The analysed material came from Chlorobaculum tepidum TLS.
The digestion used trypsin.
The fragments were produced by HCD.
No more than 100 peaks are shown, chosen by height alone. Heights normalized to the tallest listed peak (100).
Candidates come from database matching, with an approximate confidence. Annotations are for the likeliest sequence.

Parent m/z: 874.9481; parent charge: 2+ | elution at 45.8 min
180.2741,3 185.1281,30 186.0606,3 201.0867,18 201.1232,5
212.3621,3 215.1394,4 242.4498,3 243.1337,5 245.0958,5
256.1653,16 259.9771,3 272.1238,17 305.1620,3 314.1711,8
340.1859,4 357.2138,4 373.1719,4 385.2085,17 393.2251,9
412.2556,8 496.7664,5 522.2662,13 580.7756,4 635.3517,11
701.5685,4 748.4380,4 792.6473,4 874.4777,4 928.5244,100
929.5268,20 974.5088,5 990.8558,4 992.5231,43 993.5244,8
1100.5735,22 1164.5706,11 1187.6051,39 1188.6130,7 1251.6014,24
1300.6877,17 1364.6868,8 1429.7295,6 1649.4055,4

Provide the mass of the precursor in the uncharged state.
1747.882 Da, from (m/z − 1.00728) × 2.

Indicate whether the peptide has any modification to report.
Affirmative: oxidation on M10.

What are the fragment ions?
928.5244 y8-CH4SO, 992.5231 y8, 1187.6051 y11-CH4SO, 185.1281 b2, 1251.6014 y11, 1100.5735 y10-CH4SO, 929.5268 y8-CH4SO iso1, 272.1238 internal AAE, 1300.6877 y12-CH4SO, 385.2085 b4, 256.1653 b3, 522.2662 y4, 1164.5706 y10, 635.3517 y5, 393.2251 y3, 314.1711 internal AEL, 993.5244 y8 iso1, 1364.6868 y12, 1188.6130 y11-CH4SO iso1, 1429.7295 y13-CH4SO, 496.7664 y8²⁺, 974.5088 y8-H2O, 373.1719 internal LSGD, 748.4380 y6, 357.2138 a4, 305.1620 y2-NH3

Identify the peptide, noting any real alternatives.
IAAELSGDPM[+15.9949]LIEAFR
Chance of being right: 0.99

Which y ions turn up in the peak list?
y3, y4, y5, y6, y8, y10, y11 and y12.

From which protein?
DNA polymerase I (polA, Q8KBW5), residues 733 to 748.

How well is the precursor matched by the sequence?
A theoretical m/z of 874.9480 puts the error at +0.1 ppm.

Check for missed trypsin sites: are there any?
Zero.